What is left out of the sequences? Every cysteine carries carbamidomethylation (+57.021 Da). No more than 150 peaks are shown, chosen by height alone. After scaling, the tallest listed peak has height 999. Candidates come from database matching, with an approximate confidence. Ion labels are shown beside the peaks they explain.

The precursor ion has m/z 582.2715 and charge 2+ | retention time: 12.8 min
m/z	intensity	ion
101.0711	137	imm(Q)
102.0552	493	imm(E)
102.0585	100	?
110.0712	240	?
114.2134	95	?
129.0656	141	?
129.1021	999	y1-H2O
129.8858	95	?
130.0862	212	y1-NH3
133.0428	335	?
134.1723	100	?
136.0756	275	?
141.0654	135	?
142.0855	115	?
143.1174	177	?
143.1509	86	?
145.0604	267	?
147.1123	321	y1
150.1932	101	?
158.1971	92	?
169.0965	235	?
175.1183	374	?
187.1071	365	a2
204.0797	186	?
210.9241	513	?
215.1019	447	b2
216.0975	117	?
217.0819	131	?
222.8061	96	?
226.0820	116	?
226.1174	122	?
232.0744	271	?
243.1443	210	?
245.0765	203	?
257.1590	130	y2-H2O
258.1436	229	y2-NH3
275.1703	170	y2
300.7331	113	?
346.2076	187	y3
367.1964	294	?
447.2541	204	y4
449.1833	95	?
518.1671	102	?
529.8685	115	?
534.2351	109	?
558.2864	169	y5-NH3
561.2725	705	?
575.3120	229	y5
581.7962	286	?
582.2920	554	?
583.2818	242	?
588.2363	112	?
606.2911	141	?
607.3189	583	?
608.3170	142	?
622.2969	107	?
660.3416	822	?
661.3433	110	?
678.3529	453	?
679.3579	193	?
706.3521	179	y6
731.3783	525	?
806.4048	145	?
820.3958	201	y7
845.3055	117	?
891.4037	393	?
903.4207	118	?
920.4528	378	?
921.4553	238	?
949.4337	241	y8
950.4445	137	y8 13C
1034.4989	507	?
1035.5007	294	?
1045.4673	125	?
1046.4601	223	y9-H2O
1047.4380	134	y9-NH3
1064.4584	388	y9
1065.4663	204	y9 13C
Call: VDENMQTAQK
Probability correct: 99%
Not ruled out: -
PTMs: none
Elemental formula: C46H78N14O19S
Explained intensity: 31%
Bonds covered: 9 of 9
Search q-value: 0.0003
Source protein: glutamate--cysteine ligase (LOC116304386, A0A6P8IS35)
Location: 467-476
Order taken from the database: none
Another precursor seems to contribute: KNNQAPTFSR, 2+, precursor 581.80. Ions: y1 175.1183, b2 243.1443, y5 607.3189, y6 678.3529, y8 920.4528, y9 1034.4989

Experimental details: Taxon: Actinia fragacea. Conditions of this sample: material: nematocysts; extract: SDT buffer protein extract, trypsin digest. Protease: trypsin. Which instrument? Q Exactive HF.